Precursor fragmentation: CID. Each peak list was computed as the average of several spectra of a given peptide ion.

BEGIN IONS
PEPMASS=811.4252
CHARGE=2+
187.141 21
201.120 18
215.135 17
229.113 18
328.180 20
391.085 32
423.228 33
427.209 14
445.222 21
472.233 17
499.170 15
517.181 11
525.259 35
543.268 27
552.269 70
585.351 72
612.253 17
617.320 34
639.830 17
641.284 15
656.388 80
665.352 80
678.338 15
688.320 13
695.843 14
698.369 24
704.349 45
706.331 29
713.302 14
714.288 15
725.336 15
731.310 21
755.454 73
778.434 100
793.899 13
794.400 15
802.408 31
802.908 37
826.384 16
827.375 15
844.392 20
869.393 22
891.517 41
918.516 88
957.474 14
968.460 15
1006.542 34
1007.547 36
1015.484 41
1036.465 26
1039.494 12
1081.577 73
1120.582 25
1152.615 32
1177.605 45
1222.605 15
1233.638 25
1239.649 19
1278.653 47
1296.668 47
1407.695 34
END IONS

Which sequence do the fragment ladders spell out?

The 2+ precursor at m/z 811.4252 corresponds to a neutral mass of 1620.836 Da.

The y ions, taken from the C-terminus, build up from water plus a proton (19.018):
y? 423.228: +404.210 = unidentified residues
y? 552.269: +129.041 = E
y? 665.352: +113.083 = L/I
y? 778.434: +113.082 = L/I
y? 891.517: +113.083 = L/I
y? 1006.542: +115.025 = D
y? 1120.582: +114.040 = N
y? 1177.605: +57.023 = G
y? 1278.653: +101.048 = T
y? 1407.695: +129.042 = E
From the final y ion to the whole peptide (MH+): 214.15 = possibly L/I + T (order not shown)

b-ion series, N-terminus onward, starting at 1.007 (a proton):
b2 215.135: +214.128 = possibly L/I + T (order not shown)
b4 445.222: +230.087 = possibly E + T (order not shown)
b? 731.310: +286.088 = unidentified residues
b? 844.392: +113.082 = L/I
b? 957.474: +113.082 = L/I

Reading, N- to C-terminus: <214.128>ETGNDLLLE<404.210> (unresolved stretches are given as masses). L = Leu or Ile.

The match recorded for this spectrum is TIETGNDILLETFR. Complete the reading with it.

TI weighs 214.132, for the gap of 214.128.
TFR weighs 404.217, for the gap of 404.210.
The whole peptide comes to 1620.836 Da, against 1620.836 measured.

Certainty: confident
Peak annotations:
  187.141 a2
  201.120 internal-DI-CO
  215.135 b2
  229.113 internal-DI
  423.228 y3
  427.209 b4-H2O
  445.222 b4
  552.269 y4
  639.830 y11 2+
  665.352 y5
  695.843 y12-NH3 2+
  704.349 y12 2+
  713.302 b7-H2O
  714.288 b7-NH3
  731.310 b7
  778.434 y6
  802.408 p-H2O 2+
  802.908 p-NH3 2+
  826.384 b8-H2O
  827.375 b8-H2O M+1
  844.392 b8
  891.517 y7
  957.474 b9
  1006.542 y8
  1007.547 y8 M+1
  1120.582 y9
  1177.605 y10
  1278.653 y11
  1407.695 y12